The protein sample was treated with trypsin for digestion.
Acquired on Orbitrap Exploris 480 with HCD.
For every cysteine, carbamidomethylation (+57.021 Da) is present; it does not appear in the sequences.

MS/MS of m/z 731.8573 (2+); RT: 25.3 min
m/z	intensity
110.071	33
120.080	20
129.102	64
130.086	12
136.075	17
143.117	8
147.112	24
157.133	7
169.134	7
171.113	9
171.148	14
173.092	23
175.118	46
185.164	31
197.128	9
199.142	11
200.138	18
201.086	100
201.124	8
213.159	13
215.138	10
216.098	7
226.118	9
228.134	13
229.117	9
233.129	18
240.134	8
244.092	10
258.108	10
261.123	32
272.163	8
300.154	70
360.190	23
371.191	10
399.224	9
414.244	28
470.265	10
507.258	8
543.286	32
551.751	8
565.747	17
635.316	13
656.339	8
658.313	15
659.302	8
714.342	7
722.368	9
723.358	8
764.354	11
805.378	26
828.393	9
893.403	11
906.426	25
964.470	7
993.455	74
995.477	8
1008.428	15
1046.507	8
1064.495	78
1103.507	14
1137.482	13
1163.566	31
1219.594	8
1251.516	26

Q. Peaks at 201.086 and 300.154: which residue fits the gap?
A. The distance between the peaks is 99.068, which fits the residue mass of valine (V), 99.068.

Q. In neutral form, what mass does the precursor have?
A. Taking the proton mass 1.00728 off the m/z and then multiplying by 2 gives 1461.700 Da.

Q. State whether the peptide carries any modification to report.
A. None to report.

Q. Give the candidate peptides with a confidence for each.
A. {"AEVVASTFDEPAAR": "fairly confident, 90%"}

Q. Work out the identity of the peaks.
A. 120.080 imm. F, 143.117 internal VA-CO, 171.113 internal VA, 171.148 internal VV-CO, 173.092 a2, 175.118 y1, 199.142 internal VV, 201.086 b2, 201.124 internal EV-CO, 229.117 internal EV, 240.134 internal PAA, 272.163 a3, 300.154 b3, 399.224 b4, 414.244 y4, 543.286 y5, 658.313 y6, 805.378 y7, 906.426 y8, 993.455 y9, 1064.495 y10, 1163.566 y11

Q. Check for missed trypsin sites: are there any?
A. None were missed.

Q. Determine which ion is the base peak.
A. m/z 201.086 is due to b2, that is, the first 2 residues (AE), charge 1+.

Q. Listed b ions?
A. b2, b3 and b4.

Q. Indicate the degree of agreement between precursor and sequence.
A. With a calculated m/z of 731.8623, the error comes to -6.8 ppm.